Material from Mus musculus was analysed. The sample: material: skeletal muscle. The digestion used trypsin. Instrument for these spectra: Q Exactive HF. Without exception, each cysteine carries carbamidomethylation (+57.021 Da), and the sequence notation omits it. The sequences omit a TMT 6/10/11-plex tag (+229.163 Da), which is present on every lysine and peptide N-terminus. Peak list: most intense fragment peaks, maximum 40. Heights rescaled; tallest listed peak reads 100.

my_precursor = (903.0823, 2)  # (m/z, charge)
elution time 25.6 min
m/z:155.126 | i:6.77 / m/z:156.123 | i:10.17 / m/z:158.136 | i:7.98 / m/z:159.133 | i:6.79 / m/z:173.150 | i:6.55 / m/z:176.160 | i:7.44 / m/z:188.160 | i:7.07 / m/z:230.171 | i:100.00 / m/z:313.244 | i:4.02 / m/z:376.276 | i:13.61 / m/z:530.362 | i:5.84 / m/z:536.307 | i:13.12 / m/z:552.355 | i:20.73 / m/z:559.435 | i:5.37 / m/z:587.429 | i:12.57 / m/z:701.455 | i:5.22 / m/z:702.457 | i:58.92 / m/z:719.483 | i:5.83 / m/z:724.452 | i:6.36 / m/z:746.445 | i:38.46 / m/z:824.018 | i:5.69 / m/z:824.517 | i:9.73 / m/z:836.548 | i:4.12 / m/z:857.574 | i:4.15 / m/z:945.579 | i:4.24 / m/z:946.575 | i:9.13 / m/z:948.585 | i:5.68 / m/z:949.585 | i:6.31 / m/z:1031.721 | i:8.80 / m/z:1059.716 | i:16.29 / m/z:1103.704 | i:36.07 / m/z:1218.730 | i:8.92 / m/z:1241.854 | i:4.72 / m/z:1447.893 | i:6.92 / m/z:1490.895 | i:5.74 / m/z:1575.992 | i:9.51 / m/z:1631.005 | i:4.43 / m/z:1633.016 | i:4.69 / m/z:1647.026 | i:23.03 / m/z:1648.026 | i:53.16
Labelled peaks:
y1 376.28
y2 536.31
y4 746.45
y5 1103.70
y5(2+) 552.36
y6 1218.73
b1 587.43
b2 702.46
b3 1059.72
a1 559.44
a3 1031.72
whole tag 230.17
Candidate: KDKPLCK
P(correct): 99%
Modifications: only the fixed ones
Elemental formula: C70[13C]16H149N15[15N]4O19S
Monoisotopic mass: 1804.1416 Da
Error: +4.7 ppm
Backbone bonds with an ion: 5 of 6
Neutral mass: 1804.150 Da